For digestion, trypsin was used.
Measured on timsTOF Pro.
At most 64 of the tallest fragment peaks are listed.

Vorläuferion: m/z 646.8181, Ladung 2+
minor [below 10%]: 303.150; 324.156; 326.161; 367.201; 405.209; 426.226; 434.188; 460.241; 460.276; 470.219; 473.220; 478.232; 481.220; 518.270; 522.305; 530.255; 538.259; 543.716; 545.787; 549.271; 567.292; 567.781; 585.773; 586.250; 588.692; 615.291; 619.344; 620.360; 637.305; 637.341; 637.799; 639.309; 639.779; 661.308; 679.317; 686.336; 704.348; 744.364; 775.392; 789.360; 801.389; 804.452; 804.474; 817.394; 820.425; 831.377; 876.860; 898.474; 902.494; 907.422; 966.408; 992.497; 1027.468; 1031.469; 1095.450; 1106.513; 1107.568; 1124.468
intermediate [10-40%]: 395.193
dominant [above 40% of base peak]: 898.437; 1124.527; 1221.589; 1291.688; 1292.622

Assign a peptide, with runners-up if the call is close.
1. APPEPGPESGQAR [near certain, 99%]

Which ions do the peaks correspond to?
y6++: 324.156
b4: 395.193
int(PPEPG): 478.232
y5: 518.270
b6: 549.271
precursor-H2O++: 637.799
y7: 744.364
y8: 801.389
y9: 898.437
y10: 1027.468
y11-H2O: 1106.513
y11: 1124.527
y12: 1221.589
precursor: 1292.622

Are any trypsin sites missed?
No.

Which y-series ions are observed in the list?
y5, y6, y7, y8, y9, y10, y11 and y12.

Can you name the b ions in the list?
b4 and b6.

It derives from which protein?
C2 calcium-dependent domain-containing protein 4C (C2CD4C, Q8TF44), residues 284 to 296.